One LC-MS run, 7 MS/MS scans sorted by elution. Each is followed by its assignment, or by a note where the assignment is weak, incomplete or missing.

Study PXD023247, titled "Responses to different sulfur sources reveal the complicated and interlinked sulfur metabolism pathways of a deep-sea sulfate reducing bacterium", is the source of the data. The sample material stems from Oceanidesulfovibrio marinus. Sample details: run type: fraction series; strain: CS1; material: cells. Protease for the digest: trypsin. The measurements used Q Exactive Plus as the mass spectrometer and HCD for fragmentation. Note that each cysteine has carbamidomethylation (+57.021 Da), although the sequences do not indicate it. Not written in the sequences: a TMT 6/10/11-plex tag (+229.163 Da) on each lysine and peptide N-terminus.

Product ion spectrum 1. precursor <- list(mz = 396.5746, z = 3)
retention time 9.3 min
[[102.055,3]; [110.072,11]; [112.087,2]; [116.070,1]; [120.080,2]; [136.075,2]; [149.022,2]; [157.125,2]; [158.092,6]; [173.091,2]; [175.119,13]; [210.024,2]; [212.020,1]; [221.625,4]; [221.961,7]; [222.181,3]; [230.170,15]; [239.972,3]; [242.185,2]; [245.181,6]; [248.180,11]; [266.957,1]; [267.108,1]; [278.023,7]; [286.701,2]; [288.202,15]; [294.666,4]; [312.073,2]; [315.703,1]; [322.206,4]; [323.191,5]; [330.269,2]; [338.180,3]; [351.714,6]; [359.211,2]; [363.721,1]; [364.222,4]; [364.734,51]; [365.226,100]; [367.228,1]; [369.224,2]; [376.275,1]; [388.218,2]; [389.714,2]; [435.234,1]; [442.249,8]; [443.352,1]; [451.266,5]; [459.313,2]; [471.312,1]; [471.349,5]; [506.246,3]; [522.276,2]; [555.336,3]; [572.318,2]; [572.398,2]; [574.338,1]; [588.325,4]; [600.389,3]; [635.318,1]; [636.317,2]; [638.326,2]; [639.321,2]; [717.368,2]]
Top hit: none found

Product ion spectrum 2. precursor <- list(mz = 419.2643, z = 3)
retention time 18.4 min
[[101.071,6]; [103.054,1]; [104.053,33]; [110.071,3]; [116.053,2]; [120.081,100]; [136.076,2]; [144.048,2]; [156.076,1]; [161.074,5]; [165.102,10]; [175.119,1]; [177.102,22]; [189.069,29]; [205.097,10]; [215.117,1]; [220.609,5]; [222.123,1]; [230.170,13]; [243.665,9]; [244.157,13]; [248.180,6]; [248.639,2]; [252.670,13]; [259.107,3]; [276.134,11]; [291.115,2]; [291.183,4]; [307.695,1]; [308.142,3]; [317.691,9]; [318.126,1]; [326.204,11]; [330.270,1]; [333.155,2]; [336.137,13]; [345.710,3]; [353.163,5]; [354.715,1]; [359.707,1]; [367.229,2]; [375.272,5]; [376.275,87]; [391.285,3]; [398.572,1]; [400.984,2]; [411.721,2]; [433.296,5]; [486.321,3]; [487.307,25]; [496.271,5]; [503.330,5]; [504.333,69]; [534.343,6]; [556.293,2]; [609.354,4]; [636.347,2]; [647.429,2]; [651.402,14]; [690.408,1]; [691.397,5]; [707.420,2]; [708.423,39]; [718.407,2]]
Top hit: HEIITGK 0.85
Share of listed intensity explained: 20% | Order not shown by the fragments: none
Identified fragments: y1 +K = 376.275, y2 +G = 433.296, y3 +T = 534.343, y4 +I = 647.429, b1 +H = 367.229, b2 +E = 496.271, b2^2+ = 248.639, b3 +I = 609.354, immonium H = 110.071, cleaved tag = 230.170

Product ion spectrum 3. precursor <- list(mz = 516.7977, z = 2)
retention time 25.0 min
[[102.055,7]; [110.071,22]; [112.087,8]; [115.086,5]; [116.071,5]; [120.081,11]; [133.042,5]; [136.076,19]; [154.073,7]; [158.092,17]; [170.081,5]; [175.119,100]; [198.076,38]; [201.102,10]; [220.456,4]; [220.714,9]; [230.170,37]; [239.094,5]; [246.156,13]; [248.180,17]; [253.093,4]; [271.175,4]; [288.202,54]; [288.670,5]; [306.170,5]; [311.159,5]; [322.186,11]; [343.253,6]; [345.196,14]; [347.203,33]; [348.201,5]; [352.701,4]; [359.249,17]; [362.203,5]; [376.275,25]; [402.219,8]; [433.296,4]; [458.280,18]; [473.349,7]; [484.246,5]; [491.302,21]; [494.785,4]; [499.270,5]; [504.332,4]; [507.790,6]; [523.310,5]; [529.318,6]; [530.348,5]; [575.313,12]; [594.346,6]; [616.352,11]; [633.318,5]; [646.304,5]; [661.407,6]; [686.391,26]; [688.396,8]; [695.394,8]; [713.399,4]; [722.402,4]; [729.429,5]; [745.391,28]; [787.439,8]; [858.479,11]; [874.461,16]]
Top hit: LDIDTAR 0.60
Identified fragments: y1 +R = 175.119, y2 +A = 246.156, y3 +T = 347.203, y5 +ID = 575.313, b1 +L = 343.253, b2 +D = 458.280, b4 +ID = 686.391, b5 +T = 787.439, b6 +A = 858.479, y1-NH3 = 158.092, p-H2O^2+ = 507.790, immonium R-NH3 = 112.087, cleaved tag = 230.170

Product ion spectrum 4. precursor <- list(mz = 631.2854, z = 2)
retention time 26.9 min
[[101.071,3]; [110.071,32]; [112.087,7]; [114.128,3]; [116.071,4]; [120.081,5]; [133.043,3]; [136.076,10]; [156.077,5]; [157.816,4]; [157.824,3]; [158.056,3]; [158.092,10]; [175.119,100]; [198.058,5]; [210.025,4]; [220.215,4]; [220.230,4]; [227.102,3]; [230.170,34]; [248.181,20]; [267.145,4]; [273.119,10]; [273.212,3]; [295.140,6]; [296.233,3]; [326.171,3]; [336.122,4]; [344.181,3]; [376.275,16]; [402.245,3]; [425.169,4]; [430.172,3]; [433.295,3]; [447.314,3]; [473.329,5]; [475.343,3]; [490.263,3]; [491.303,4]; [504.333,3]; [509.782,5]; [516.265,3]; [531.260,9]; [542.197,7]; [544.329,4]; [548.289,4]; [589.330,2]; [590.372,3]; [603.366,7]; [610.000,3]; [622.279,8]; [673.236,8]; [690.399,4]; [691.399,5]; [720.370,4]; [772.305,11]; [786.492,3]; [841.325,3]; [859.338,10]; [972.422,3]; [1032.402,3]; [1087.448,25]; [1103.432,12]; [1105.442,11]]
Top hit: unknown

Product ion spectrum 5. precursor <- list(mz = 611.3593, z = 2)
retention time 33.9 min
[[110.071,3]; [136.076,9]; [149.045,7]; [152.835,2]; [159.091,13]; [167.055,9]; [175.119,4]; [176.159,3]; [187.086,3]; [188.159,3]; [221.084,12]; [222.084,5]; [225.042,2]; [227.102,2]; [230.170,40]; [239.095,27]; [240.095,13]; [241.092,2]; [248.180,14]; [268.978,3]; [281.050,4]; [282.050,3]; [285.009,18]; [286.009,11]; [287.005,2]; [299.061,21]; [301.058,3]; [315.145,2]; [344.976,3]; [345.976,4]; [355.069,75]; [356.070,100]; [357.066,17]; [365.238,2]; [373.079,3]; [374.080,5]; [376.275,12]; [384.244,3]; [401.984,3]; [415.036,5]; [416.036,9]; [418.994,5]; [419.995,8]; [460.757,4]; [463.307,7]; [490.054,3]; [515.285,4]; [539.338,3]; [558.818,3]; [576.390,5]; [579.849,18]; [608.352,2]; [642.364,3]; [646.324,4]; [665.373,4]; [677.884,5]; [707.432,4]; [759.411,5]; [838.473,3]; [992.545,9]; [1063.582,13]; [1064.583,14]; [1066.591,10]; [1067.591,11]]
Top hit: PGMMLSK 0.65
Identified fragments: y1 +K = 376.275, y2 +S = 463.307, y3 +L = 576.390, y4 +M = 707.432, y5 +M = 838.473, b2 +PG = 384.244, b3 +M = 515.285, b4 +M = 646.324, b5 +L = 759.411, cleaved tag = 230.170

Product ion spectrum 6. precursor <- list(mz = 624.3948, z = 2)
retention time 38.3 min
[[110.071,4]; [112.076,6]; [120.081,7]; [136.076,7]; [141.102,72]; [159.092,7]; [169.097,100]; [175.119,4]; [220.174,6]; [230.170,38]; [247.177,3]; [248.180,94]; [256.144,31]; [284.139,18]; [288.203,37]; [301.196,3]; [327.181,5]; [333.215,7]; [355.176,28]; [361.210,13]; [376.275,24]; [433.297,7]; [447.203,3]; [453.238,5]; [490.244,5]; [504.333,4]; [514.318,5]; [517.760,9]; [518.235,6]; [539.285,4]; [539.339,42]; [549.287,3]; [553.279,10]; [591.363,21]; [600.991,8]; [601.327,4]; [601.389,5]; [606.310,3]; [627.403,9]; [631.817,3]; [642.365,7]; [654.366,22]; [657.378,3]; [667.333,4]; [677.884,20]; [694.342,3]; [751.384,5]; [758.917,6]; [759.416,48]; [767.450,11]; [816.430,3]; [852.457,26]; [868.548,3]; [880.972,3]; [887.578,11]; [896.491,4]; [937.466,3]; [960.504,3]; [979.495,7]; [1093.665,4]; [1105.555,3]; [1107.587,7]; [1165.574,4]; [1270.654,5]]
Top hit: unassigned

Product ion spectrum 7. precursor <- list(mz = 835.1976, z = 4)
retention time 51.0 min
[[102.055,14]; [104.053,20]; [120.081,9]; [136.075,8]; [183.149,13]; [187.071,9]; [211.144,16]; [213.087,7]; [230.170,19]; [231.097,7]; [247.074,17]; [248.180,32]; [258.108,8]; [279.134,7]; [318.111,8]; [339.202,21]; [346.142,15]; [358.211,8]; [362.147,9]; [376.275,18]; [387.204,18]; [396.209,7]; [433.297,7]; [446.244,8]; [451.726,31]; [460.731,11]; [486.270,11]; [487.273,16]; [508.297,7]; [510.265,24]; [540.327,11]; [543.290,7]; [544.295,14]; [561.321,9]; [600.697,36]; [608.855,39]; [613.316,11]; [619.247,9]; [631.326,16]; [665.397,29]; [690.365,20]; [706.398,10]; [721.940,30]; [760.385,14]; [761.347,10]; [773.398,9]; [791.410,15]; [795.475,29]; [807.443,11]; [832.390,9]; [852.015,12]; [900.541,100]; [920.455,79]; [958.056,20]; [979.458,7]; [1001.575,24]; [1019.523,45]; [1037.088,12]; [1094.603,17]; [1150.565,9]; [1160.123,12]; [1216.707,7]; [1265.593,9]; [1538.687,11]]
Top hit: none found